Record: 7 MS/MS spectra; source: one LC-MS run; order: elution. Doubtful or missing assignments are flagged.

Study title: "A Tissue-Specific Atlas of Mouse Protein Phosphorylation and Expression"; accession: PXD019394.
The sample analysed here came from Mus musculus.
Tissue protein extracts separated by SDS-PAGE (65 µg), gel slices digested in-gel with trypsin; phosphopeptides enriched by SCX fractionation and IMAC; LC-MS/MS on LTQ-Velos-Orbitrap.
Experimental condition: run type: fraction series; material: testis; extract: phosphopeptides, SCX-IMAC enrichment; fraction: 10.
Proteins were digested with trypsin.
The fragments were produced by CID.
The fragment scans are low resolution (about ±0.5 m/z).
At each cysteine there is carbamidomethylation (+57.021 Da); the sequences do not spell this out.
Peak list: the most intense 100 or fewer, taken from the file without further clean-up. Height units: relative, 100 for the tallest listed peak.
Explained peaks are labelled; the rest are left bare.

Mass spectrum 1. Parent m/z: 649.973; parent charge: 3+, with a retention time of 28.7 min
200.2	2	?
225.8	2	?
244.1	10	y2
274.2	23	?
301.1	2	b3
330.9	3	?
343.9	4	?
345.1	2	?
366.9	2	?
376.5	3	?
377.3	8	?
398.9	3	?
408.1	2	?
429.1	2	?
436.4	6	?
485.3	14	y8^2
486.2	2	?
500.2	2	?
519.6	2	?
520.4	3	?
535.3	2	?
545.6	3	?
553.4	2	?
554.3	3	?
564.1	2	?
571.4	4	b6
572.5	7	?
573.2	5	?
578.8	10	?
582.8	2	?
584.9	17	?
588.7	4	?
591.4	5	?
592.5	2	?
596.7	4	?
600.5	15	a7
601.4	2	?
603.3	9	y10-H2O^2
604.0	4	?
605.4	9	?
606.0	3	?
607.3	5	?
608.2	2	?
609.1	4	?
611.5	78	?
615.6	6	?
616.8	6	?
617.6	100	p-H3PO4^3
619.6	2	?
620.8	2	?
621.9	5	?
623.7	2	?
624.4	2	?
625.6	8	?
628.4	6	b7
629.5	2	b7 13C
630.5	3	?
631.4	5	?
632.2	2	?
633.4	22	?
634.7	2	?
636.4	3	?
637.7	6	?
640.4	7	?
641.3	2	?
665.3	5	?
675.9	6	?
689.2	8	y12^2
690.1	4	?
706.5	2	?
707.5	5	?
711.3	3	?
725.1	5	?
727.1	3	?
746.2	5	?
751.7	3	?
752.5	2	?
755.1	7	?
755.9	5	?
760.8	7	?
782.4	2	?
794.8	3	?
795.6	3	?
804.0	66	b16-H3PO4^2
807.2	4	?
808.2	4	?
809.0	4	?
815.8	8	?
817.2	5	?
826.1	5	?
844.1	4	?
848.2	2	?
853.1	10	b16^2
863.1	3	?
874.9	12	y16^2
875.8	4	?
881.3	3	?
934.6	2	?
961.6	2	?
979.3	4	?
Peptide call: AKTQAAGPSS[Phospho]PPRPPT[Phospho]PK (strong) / AKTQAAGPS[Phospho]SPPRPPT[Phospho]PK (very weak)
Modified residues: phosphorylation on S10 and phosphorylation on T16; Bond coverage: 6 of 17; Species: Mus musculus; Precursor neutral mass: 1946.897 Da

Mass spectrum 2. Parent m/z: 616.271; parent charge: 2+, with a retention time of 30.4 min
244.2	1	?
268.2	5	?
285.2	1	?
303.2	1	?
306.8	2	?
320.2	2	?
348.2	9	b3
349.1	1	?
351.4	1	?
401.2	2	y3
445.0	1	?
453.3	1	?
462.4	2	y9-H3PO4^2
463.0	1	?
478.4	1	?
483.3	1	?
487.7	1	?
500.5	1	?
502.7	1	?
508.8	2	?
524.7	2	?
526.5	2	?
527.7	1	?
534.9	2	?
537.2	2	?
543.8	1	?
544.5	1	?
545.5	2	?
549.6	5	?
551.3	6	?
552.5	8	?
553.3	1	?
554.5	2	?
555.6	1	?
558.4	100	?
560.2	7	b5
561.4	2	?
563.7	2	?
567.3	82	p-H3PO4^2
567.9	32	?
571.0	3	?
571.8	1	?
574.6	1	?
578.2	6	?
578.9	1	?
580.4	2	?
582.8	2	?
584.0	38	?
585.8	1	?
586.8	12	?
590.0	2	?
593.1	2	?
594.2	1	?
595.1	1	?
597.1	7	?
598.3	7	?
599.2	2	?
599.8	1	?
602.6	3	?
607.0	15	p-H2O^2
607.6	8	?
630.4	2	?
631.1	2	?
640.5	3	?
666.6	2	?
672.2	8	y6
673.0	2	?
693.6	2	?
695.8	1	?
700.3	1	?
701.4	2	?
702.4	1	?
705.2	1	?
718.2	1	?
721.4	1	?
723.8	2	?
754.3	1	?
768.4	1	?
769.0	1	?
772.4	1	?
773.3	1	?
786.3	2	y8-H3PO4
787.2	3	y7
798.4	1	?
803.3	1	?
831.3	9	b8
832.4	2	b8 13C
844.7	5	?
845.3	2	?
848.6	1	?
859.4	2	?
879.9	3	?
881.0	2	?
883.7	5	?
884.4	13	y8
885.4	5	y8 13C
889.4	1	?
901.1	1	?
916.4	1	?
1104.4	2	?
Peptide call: [Gln->pyro-Glu]-QVHPDTGISS[Phospho]K (weak) / [Gln->pyro-Glu]-QVHPDTGIS[Phospho]SK (weak)
Precursor neutral mass: 1230.527 Da

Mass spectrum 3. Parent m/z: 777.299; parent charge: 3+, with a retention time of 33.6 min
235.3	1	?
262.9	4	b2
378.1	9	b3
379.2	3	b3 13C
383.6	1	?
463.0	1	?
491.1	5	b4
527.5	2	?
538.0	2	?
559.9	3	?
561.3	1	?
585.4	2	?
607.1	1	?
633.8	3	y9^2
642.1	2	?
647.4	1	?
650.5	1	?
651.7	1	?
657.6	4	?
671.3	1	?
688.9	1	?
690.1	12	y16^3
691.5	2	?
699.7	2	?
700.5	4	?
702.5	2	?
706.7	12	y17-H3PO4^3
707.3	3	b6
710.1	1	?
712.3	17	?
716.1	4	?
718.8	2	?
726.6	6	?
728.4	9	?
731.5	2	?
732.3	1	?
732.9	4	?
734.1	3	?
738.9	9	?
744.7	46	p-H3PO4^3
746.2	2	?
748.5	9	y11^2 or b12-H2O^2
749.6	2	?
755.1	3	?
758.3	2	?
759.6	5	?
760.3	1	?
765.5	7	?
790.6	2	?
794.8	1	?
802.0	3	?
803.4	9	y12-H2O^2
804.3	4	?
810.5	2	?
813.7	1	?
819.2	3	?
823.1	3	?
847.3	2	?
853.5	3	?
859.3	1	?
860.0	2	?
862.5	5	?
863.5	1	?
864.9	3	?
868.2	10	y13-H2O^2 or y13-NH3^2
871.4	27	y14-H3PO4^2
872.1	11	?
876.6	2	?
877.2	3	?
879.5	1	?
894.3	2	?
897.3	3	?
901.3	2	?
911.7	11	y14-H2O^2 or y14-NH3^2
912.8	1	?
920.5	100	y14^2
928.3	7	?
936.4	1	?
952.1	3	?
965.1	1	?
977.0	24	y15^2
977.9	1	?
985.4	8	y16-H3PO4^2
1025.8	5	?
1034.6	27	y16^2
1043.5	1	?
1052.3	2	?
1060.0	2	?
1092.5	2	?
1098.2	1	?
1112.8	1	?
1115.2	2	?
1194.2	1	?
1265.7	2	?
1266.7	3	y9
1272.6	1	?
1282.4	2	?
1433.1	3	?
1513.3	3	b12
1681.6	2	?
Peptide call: DFDISEQNDS[Phospho]S[Phospho]DEEKQRK (very strong)
Modified residues: phosphorylation on S10 and phosphorylation on S11; Bond coverage: 6 of 17; Species: Mus musculus; Precursor neutral mass: 2328.875 Da

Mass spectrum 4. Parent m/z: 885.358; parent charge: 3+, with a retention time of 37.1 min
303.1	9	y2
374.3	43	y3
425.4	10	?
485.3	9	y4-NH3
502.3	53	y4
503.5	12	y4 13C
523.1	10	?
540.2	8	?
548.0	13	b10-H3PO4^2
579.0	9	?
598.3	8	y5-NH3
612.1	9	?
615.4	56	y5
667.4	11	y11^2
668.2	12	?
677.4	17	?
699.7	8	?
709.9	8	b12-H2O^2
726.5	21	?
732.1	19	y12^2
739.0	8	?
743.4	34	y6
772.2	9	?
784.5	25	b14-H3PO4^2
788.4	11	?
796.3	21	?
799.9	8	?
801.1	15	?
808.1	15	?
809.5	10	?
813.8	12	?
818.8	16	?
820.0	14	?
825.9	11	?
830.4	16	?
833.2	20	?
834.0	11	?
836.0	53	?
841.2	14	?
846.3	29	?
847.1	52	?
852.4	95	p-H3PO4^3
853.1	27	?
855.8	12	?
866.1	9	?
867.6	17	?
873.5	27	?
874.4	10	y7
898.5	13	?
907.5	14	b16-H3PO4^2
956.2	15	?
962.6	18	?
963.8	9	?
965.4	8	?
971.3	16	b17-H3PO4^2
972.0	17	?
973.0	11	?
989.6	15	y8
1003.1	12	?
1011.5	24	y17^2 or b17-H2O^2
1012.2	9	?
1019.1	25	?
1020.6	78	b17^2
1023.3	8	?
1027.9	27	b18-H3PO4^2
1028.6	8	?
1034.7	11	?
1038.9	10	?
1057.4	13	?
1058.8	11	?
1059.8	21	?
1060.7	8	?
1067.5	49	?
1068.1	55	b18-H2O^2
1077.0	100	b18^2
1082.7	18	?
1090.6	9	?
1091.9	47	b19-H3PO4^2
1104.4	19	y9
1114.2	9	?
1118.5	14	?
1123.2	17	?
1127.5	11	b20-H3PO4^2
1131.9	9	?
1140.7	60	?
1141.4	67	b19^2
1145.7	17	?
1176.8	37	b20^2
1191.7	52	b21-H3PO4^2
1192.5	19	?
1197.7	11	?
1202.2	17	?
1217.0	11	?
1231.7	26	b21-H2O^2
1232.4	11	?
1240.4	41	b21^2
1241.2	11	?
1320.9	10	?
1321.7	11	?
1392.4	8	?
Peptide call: RPS[Phospho]PDDDLTDEDNDDMQLQAQR (strong) / RPSPDDDLT[Phospho]DEDNDDMQLQAQR (very weak)
Modified residues: phosphorylation on S3; Bond coverage: 11 of 21; Species: Mus musculus; Precursor neutral mass: 2653.052 Da

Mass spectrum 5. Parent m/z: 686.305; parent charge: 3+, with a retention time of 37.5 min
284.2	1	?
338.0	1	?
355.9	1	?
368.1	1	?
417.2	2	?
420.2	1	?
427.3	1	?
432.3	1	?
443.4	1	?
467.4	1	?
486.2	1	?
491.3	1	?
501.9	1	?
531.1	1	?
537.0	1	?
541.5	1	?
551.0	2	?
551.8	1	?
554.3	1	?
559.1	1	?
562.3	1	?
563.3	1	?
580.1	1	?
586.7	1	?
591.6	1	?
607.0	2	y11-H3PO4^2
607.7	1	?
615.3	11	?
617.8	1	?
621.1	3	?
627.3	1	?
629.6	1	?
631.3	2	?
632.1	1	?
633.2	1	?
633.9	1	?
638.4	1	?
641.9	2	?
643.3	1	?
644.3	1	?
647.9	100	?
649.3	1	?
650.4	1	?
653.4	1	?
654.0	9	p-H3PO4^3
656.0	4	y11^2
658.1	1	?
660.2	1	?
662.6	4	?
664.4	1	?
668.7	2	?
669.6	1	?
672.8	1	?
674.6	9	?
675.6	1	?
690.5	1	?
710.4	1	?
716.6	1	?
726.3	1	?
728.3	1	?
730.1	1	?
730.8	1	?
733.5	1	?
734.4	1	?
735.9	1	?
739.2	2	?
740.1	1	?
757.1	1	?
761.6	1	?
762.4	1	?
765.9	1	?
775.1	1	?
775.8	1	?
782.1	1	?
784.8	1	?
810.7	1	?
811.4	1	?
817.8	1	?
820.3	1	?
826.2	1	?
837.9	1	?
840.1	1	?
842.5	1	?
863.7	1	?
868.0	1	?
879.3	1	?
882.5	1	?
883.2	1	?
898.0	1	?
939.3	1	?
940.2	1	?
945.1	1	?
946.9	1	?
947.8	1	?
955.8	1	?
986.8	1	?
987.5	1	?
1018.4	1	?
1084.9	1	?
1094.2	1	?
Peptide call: EGNHAAS[Phospho]PLSLSS[Phospho]EKIEK (very weak) / EGNHAAS[Phospho]PLS[Phospho]LSSEKIEK (very weak) / EGNHAAS[Phospho]PLSLS[Phospho]SEKIEK (very weak)
Species: Mus musculus; Precursor neutral mass: 2055.893 Da

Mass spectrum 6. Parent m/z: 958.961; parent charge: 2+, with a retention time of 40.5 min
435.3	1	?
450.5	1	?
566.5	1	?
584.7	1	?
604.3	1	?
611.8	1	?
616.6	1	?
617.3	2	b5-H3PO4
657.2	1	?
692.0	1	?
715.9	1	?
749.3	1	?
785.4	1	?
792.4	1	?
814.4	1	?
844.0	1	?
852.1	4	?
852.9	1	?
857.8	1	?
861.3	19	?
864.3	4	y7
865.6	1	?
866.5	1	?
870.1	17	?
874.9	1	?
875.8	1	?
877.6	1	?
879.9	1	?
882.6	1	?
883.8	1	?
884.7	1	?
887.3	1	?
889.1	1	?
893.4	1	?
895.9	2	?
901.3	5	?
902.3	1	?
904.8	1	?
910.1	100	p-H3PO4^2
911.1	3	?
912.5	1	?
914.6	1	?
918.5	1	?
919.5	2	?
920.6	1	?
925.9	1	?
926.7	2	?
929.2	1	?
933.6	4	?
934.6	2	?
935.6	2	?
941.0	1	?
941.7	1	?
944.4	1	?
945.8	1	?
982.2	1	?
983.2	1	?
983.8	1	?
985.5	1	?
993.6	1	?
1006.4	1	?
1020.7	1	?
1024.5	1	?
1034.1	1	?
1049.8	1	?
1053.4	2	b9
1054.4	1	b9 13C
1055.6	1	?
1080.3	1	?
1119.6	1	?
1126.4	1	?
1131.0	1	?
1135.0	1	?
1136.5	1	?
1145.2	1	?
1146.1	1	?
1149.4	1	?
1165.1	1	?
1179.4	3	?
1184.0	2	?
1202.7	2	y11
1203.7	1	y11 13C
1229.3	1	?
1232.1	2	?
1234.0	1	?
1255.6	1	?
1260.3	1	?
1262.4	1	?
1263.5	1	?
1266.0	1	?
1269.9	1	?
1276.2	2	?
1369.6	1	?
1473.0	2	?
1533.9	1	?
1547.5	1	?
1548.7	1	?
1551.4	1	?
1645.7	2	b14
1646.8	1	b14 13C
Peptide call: [Gln->pyro-Glu]-QRS[Phospho]LS[Phospho]PVAAPPLREPR (strong)
Modified residues: cyclisation to pyroglutamate on the N-terminus, phosphorylation on S3 and phosphorylation on S5; Bond coverage: 3 of 15; Species: Mus musculus; Precursor neutral mass: 1915.907 Da

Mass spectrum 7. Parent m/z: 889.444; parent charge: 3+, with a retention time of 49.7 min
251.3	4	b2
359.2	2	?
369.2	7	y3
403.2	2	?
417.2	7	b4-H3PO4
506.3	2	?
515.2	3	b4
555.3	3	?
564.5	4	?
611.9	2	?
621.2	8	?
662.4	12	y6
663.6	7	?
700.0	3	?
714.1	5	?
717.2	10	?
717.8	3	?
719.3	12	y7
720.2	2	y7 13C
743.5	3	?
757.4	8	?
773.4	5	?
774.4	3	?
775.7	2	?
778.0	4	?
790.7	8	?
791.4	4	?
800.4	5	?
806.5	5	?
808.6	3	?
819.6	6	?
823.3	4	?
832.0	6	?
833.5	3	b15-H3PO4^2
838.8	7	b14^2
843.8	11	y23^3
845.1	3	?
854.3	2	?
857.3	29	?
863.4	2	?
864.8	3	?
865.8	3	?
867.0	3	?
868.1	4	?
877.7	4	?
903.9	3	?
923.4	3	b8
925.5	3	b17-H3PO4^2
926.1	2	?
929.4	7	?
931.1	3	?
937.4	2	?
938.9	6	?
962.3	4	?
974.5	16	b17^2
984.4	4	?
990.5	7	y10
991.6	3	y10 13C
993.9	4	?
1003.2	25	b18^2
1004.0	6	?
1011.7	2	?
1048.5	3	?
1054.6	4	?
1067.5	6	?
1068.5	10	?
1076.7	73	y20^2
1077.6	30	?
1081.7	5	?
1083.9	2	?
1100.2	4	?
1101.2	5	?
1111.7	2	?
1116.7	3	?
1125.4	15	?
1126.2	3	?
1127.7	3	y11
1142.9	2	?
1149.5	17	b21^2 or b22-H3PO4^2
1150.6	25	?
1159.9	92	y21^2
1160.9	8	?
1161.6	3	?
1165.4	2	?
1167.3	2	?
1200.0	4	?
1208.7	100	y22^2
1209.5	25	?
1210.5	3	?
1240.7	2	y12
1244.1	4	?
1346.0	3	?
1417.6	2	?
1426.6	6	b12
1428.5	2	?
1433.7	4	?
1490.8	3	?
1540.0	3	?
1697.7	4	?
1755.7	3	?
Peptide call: HLPS[Phospho]PPLTQEMDLHSIAGPPVPPR (strong) / HLPSPPLT[Phospho]QEMDLHSIAGPPVPPR (very weak)
Modified residues: phosphorylation on S4; Bond coverage: 11 of 23; Species: Mus musculus; Precursor neutral mass: 2665.310 Da